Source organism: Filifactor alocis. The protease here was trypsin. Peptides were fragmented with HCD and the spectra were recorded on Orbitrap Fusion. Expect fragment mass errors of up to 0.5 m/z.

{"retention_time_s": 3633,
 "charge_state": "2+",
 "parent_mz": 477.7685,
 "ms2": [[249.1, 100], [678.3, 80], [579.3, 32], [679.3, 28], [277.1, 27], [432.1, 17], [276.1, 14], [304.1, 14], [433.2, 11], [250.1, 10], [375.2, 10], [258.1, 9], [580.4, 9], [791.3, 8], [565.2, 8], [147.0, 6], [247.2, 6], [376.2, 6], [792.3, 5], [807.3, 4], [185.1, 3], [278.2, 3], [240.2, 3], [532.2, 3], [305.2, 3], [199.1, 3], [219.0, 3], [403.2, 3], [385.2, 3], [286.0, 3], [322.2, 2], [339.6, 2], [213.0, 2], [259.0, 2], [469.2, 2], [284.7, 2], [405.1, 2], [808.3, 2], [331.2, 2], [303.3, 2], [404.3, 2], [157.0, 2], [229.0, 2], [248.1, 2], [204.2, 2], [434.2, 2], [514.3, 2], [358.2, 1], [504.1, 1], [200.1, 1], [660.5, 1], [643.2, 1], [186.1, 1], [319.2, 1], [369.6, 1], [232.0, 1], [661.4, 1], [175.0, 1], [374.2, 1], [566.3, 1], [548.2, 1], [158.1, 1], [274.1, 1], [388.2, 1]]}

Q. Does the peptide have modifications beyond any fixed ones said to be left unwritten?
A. None.

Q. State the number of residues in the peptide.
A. Number of residues: 8.

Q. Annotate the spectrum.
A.
* 147.0 = y1
* 276.1 = y2
* 375.2 = y3
* 432.1 = y4
* 579.3 = y5
* 678.3 = y6
* 339.6 = y6²⁺
* 791.3 = y7
* 277.1 = b2
* 376.2 = b3
* 679.3 = b6
* 258.1 = y2-H2O
* 249.1 = a2
* 580.4 = y5 isotope
* 792.3 = y7 isotope

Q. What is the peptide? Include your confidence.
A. YIVFGVEK
ID confidence: very high, 99%

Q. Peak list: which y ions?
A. y1, y2, y3, y4, y5, y6 and y7.

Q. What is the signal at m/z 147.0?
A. Assignment for m/z 147.0: y1, i.e. the last residue (K), charge 1+.

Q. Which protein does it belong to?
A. SLH domain-containing protein (HMPREF0389_01571, D6GTY1), residues 107 to 114.

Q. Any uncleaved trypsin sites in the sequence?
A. Count: 0.